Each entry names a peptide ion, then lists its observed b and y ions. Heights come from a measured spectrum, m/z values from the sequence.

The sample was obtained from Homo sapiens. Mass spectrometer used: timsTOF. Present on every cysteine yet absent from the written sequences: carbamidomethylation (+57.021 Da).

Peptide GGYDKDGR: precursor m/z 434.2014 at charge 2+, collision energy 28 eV
232.140	40	y(2)
347.167	39	y(3)
475.262	43	y(4)
590.289	100	y(5)
636.262	21	b(6)
753.353	35	y(6)

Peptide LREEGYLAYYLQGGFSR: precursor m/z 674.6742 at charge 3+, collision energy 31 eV
326.164	100	y(6)++
431.227	69	b(7)++
466.745	84	b(8)++
523.262	87	y(5)
528.278	58	b(4)
545.769	78	y(9)++
651.321	89	y(6)
748.362	46	b(6)
750.380	37	b(12)++
764.405	64	y(7)
861.446	78	b(7)
927.468	22	y(8)
932.484	87	b(8)
1095.547	55	b(9)
1161.569	47	y(10)

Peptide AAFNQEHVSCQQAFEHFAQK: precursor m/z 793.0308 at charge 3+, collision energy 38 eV
346.208	64	y(3)
493.277	68	y(4)
532.251	43	b(5)
630.336	62	y(5)
700.804	100	b(12)++
736.323	79	b(13)++
759.378	42	y(6)
897.421	59	b(8)
906.447	12	y(7)
977.484	62	y(8)
1044.471	96	y(17)++
1105.542	54	y(9)
1118.005	71	y(18)++

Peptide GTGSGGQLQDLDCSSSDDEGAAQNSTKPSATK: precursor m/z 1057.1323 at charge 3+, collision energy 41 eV
503.282	46	y(5)
531.283	76	y(10)++
545.231	66	b(7)
566.801	78	y(11)++
630.831	69	y(13)++
658.315	68	b(8)
786.374	72	b(9)
897.411	56	y(18)++
901.401	59	b(10)
933.500	49	y(9)
1020.942	78	y(20)++
1132.596	46	y(11)
1192.511	100	y(23)++
1203.633	50	y(12)
1256.541	96	y(24)++
1260.654	82	y(13)
1313.083	63	y(25)++
1376.575	45	b(14)
1405.623	47	y(27)++
1477.649	62	y(29)++

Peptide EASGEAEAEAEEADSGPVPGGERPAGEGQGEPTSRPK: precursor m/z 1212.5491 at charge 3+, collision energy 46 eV
674.263	38	b(7)
685.399	16	y(6)
874.342	100	b(9)
945.380	33	b(10)
953.972	36	y(19)++
999.522	57	y(9)
1003.506	36	y(20)++
1124.059	40	y(23)++

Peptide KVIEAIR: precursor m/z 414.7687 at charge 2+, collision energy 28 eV
228.171	42	b(2)
359.240	61	y(3)
488.283	55	y(4)
541.334	12	b(5)
601.367	100	y(5)
654.419	34	b(6)
700.435	55	y(6)

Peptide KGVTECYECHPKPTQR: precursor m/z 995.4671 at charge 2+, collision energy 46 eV
386.240	100	b(4)
501.278	89	y(4)
863.485	35	y(7)
1152.558	29	y(9)
1315.621	36	y(10)